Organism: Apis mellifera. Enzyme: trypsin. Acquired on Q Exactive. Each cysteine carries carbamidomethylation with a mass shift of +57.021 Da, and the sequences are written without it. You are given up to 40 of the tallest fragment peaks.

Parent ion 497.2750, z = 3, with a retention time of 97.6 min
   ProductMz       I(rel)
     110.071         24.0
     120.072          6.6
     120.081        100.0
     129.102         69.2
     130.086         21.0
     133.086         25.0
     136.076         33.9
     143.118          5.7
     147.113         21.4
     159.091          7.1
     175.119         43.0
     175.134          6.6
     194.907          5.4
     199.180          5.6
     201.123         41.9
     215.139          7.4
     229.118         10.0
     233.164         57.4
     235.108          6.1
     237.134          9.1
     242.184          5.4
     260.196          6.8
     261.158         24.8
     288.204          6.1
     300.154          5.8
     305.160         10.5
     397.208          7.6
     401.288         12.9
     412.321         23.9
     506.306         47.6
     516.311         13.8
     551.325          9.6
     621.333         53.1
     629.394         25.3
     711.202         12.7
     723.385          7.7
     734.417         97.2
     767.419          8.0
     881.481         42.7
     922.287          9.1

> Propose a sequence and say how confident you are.
DITTTDTILDLIR (secure, 99%)

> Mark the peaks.
175.119 = y1 | 201.123 = a2 | 229.118 = b2 | 288.204 = y2 | 401.288 = y3 | 516.311 = y4 | 629.394 = y5